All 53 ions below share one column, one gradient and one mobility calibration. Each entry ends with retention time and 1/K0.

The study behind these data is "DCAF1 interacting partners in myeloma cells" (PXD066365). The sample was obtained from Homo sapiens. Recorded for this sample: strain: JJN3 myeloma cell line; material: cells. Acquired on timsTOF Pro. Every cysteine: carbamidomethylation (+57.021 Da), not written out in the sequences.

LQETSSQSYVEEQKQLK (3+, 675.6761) RT 46.8 min; 1/K0 = 0.900
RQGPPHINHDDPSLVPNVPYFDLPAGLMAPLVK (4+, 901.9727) RT 106.5 min; 1/K0 = 1.066
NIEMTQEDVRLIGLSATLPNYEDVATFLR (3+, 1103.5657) RT 111.4 min; 1/K0 = 1.164
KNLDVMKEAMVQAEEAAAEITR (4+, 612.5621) RT 103.7 min; 1/K0 = 0.887
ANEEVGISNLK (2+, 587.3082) RT 50.9 min; 1/K0 = 0.879
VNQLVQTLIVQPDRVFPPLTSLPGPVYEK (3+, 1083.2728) RT 109.3 min; 1/K0 = 1.079
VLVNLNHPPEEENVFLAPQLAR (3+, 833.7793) RT 93.4 min; 1/K0 = 0.950
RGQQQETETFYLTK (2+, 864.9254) RT 49.7 min; 1/K0 = 1.045
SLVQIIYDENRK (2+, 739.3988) RT 69.4 min; 1/K0 = 0.999
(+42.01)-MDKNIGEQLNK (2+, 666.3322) RT 56.5 min; 1/K0 = 0.950
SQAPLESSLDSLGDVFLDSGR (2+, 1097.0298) RT 108.7 min; 1/K0 = 1.218
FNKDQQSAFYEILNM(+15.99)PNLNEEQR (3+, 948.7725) RT 90.2 min; 1/K0 = 0.949
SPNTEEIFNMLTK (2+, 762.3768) RT 96.6 min; 1/K0 = 0.999
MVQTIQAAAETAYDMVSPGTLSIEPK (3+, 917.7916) RT 108.5 min; 1/K0 = 1.121
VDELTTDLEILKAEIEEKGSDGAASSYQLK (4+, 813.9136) RT 105.1 min; 1/K0 = 0.931
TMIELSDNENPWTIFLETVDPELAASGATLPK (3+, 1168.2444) RT 119.0 min; 1/K0 = 1.316
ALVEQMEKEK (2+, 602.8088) RT 40.1 min; 1/K0 = 0.918
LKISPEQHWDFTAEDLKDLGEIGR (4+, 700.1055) RT 94.1 min; 1/K0 = 0.927
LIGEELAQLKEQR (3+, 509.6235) RT 67.8 min; 1/K0 = 0.786
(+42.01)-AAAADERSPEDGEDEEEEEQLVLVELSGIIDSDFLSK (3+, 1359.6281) RT 118.9 min; 1/K0 = 1.442
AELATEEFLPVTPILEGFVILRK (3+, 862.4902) RT 114.8 min; 1/K0 = 1.072
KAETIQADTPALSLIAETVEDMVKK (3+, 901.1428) RT 110.9 min; 1/K0 = 1.134
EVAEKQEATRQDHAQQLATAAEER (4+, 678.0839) RT 42.7 min; 1/K0 = 0.857
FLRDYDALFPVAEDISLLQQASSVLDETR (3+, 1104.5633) RT 118.7 min; 1/K0 = 1.102
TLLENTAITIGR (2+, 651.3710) RT 77.4 min; 1/K0 = 0.928
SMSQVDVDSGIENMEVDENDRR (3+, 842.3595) RT 74.1 min; 1/K0 = 0.901
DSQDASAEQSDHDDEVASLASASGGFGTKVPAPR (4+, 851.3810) RT 78.6 min; 1/K0 = 1.052
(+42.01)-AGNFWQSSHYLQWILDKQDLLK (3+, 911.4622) RT 111.3 min; 1/K0 = 1.113
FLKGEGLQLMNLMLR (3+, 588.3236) RT 100.8 min; 1/K0 = 0.822
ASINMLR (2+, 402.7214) RT 46.7 min; 1/K0 = 0.751
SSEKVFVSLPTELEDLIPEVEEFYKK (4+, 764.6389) RT 113.4 min; 1/K0 = 0.934
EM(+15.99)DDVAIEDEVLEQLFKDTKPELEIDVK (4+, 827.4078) RT 111.1 min; 1/K0 = 0.985
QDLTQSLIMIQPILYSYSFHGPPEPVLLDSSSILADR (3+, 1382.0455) RT 116.7 min; 1/K0 = 1.229
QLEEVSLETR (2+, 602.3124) RT 55.8 min; 1/K0 = 0.885
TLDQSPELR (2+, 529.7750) RT 43.3 min; 1/K0 = 0.837
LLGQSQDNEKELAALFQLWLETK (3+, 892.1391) RT 113.2 min; 1/K0 = 1.000
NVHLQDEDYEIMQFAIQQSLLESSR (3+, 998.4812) RT 107.8 min; 1/K0 = 1.017
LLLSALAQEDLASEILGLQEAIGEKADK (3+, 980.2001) RT 115.7 min; 1/K0 = 1.146
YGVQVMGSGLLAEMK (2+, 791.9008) RT 94.3 min; 1/K0 = 1.019
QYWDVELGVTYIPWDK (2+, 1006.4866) RT 108.3 min; 1/K0 = 1.177
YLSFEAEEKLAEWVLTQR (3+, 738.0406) RT 111.1 min; 1/K0 = 0.971
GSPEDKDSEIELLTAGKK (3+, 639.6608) RT 57.1 min; 1/K0 = 0.875
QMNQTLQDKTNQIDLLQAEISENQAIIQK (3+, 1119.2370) RT 96.0 min; 1/K0 = 1.102
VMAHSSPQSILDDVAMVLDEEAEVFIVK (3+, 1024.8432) RT 118.9 min; 1/K0 = 1.057
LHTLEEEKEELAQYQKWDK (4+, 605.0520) RT 72.6 min; 1/K0 = 0.876
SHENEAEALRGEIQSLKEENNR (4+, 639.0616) RT 65.4 min; 1/K0 = 0.865
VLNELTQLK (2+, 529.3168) RT 63.9 min; 1/K0 = 0.853
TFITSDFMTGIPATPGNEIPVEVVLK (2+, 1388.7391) RT 111.0 min; 1/K0 = 1.422
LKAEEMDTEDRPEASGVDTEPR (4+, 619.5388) RT 49.8 min; 1/K0 = 0.866
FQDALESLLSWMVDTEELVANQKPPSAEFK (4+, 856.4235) RT 118.9 min; 1/K0 = 1.013
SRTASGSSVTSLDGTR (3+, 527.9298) RT 36.4 min; 1/K0 = 0.767
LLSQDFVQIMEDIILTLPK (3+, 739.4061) RT 119.2 min; 1/K0 = 0.988
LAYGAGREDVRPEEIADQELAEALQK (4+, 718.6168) RT 91.4 min; 1/K0 = 0.949